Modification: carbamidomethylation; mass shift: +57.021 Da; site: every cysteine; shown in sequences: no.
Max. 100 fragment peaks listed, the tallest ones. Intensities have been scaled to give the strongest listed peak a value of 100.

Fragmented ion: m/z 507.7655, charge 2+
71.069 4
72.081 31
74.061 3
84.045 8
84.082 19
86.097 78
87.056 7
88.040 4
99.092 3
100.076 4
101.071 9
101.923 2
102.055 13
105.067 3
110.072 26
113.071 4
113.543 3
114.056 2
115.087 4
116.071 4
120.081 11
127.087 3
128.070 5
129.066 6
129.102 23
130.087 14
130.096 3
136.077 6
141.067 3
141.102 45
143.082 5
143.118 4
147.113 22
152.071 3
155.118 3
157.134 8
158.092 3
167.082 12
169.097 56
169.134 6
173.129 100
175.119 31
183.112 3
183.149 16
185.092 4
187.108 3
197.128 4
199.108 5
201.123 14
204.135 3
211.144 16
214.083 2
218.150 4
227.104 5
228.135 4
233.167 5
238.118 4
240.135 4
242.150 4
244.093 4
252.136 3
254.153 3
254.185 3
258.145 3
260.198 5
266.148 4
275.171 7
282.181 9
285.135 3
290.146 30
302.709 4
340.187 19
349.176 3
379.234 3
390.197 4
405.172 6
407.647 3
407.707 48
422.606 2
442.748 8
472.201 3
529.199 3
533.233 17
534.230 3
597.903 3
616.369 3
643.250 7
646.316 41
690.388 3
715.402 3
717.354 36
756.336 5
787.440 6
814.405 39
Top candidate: SIPALQDDR
P(correct): 99%
Precursor mass error: +2.2 ppm | Intensity explained: 59% | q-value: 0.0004 | Taxon: Caenorhabditis elegans | Observed mass: 1013.516 Da | Residues whose order the peaks leave open: S1-I2
Fragment ions:
* 173.13 = a2
* 86.10 = immonium L/I
* 169.10 = int(PA)
* 407.71 = y7²⁺
* 141.10 = int(PA-CO)
* 646.32 = y5
* 814.41 = y7
* 717.35 = y6
* 175.12 = y1
* 290.15 = y2
* 533.23 = y4
* 211.14 = int(IP)
* 183.15 = int(IP-CO)
* 201.12 = b2
* 282.18 = int(IPA)
* 101.07 = immonium Q
* 84.05 = immonium Q-NH3
* 405.17 = y3
* 88.04 = immonium D
* 242.15 = int(LQ)
* 244.09 = int(QD)
* 158.09 = y1-NH3
* 472.20 = int(LQDD)
* 183.11 = b2-H2O

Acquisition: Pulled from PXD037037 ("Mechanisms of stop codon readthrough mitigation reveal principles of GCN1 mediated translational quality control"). Organisms in this study: Caenorhabditis elegans and Homo sapiens. The digestion used trypsin. Measured on Q Exactive HF (HCD).